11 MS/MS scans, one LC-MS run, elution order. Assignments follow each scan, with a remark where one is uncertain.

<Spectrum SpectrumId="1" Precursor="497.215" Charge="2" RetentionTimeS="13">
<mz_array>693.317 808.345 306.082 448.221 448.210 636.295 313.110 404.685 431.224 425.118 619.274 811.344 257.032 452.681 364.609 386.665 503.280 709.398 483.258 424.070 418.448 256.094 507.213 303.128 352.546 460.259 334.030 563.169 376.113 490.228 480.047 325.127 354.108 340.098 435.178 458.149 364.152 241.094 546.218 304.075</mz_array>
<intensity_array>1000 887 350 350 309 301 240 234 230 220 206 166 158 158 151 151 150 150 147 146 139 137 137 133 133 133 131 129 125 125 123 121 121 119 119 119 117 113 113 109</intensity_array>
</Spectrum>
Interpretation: no confident match
Observed mass: 992.415 Da

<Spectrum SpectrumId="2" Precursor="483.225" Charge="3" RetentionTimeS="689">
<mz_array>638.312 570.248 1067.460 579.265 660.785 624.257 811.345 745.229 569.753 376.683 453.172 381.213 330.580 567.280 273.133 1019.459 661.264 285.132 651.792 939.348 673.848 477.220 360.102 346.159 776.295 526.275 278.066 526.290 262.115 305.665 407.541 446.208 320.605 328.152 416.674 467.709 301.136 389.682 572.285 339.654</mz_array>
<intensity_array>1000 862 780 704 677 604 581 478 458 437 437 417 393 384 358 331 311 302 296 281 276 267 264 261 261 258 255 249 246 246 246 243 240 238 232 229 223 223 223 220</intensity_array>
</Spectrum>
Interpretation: no confident match
Observed mass: 1446.653 Da

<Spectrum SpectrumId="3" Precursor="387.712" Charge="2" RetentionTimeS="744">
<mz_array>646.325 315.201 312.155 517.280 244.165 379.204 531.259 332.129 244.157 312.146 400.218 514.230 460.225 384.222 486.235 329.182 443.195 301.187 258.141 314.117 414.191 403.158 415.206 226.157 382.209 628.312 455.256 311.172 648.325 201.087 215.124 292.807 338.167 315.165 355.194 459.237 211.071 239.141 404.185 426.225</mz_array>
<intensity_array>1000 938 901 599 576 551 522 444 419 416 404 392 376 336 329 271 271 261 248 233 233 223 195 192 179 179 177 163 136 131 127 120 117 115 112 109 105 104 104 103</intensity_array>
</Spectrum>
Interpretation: none found
Observed mass: 773.409 Da

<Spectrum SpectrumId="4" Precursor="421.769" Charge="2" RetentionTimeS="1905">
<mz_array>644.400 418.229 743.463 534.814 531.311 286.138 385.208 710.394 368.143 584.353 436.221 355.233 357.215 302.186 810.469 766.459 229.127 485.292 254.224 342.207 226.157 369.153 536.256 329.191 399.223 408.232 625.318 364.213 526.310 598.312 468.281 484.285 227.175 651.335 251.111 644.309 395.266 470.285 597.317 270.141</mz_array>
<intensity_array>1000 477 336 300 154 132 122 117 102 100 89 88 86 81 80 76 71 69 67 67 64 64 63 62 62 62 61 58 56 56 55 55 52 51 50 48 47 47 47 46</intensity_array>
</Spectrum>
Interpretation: no confident match
Observed mass: 841.523 Da

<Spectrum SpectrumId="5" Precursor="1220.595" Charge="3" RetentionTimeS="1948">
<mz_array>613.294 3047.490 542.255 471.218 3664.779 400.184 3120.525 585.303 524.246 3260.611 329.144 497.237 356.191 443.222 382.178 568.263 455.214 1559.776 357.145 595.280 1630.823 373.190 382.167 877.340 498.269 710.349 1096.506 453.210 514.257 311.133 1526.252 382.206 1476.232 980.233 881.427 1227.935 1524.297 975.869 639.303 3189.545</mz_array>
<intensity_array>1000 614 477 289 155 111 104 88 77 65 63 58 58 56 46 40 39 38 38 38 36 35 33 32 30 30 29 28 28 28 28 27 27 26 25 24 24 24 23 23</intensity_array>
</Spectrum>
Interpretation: unknown
Observed mass: 3658.763 Da

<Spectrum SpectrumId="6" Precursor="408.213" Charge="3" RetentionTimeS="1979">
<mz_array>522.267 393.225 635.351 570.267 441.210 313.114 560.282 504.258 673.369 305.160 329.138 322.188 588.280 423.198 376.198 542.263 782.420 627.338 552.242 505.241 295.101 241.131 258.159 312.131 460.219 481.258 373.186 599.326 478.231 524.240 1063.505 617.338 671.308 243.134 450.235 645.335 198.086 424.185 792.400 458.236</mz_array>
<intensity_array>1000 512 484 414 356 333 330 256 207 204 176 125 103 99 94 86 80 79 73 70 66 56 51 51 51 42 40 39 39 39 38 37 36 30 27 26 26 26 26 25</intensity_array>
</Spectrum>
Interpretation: unassigned
Observed mass: 1221.617 Da

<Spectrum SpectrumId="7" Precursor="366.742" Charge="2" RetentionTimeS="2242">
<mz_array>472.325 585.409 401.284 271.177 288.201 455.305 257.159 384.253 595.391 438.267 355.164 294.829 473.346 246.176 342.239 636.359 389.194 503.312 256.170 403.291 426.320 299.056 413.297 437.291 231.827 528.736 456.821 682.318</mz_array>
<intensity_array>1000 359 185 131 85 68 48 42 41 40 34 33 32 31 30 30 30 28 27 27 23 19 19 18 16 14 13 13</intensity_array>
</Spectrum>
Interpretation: no confident match
Observed mass: 731.469 Da

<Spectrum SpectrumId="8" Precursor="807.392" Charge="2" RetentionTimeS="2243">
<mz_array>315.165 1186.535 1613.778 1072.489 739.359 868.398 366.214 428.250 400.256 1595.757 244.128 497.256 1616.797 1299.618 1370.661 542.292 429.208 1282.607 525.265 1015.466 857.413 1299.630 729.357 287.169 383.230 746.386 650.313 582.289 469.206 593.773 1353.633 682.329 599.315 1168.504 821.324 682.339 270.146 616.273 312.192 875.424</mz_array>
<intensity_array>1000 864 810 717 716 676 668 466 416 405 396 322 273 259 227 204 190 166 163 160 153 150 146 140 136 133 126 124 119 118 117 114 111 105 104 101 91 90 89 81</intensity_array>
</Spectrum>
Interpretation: no peptide assigned
Observed mass: 1612.769 Da

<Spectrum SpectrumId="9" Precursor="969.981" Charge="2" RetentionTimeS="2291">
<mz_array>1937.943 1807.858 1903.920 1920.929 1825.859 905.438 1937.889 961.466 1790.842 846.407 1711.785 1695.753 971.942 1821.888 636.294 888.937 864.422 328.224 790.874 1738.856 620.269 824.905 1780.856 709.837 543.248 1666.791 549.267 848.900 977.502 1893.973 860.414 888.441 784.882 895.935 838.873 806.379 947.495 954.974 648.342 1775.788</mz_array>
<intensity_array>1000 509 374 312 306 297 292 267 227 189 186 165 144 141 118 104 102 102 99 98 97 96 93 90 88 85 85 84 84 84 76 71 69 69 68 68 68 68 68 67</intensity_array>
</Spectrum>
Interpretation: no reliable match
Observed mass: 1937.947 Da

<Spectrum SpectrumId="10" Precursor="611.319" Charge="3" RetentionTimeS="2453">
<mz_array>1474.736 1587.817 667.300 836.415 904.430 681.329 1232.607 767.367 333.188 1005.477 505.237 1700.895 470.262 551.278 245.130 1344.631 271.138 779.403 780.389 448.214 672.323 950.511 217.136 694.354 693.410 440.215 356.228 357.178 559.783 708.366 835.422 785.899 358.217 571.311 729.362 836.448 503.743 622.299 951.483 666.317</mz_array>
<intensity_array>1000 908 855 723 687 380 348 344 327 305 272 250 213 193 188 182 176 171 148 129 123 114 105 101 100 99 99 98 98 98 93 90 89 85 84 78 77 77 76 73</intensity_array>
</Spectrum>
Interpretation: unknown
Observed mass: 1830.935 Da

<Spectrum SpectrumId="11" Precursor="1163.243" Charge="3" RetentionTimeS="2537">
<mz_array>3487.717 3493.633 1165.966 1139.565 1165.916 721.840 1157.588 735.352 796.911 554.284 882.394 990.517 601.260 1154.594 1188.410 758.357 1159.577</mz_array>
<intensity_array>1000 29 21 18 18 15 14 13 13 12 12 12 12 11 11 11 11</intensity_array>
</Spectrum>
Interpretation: unknown
Observed mass: 3486.707 Da

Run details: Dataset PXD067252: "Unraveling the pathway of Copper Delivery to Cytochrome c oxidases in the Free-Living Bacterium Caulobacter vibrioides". The sample under study is from Caulobacter vibrioides NA1000. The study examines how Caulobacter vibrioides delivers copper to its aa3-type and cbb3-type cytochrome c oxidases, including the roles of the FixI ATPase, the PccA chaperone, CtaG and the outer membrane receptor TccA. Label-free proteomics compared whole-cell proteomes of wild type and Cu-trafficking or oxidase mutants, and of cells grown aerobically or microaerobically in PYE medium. The sample: strain: NA1000; material: whole cells. Digestion was done with trypsin. For these measurements the instrument was timsTOF Pro.